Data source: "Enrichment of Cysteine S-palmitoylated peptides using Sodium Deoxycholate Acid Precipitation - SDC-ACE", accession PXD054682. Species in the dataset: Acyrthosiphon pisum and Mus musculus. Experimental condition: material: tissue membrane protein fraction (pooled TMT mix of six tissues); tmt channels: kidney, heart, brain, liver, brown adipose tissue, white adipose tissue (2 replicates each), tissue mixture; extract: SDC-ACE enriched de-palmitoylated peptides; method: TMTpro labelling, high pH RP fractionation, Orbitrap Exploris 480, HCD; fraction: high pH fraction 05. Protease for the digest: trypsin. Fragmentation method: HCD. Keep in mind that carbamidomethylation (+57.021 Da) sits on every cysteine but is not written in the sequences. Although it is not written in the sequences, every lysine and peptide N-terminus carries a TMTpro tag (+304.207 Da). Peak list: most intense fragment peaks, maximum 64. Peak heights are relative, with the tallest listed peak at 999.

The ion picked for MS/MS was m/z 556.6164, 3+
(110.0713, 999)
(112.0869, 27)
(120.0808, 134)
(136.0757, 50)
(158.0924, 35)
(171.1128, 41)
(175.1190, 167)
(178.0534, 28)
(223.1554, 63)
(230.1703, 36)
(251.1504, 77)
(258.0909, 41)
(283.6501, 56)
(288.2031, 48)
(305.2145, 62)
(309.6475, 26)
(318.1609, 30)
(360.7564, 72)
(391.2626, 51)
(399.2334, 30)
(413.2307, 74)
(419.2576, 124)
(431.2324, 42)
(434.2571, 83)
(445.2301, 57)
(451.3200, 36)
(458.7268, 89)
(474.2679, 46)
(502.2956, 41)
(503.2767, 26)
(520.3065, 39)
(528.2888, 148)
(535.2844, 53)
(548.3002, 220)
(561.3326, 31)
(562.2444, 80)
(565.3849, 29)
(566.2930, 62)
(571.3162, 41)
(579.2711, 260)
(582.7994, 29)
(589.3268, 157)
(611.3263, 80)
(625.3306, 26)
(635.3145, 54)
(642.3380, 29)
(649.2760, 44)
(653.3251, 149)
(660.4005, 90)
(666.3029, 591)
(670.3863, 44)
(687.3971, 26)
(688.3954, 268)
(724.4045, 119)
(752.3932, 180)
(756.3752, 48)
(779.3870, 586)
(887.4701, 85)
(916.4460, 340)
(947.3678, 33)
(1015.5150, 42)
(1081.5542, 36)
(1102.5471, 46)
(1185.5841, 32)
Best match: NM[Oxidation]SVHLSPCFR
Est. probability: 0.99
PTMs: oxidation on M2 | Molecular formula: C65[13C]7H115N19[15N]2O20S2 | Calculated monoisotopic mass: 1666.8244 Da | Intensity explained: 73% | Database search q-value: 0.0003
Matched peaks: 110.07 -> H immonium | 112.09 -> R-NH3 immonium | 120.08 -> F immonium | 158.09 -> y1-NH3 | 175.12 -> y1 | 223.16 -> internal HL-CO | 251.15 -> internal HL | 258.09 -> internal PC | 305.21 -> intact tag | 391.26 -> a1 | 419.26 -> b1 | 445.23 -> b5++ | 458.73 -> y7++ | 502.30 -> b2-CH4SO | 535.28 -> precursor-CH4SO+++ | 562.24 -> y4-NH3 | 566.29 -> b2 | 579.27 -> y4 | 589.33 -> b3-CH4SO | 625.33 -> a3 | 635.31 -> b3-H2O | 649.28 -> y5-NH3 | 653.33 -> b3 | 666.30 -> y5 | 688.40 -> b4-CH4SO | 752.39 -> b4 | 779.39 -> y6 | 916.45 -> y7 | 1015.52 -> y8 | 1102.55 -> y9 | 1185.58 -> y10-CH4SO
Probably mixed in: ENPTTFM[Oxidation]GHYLHEVAR (4+), giving 474.27 -> y4 | 548.30 -> b2 | 611.33 -> y5 | 887.47 -> y7 | 1081.55 -> y9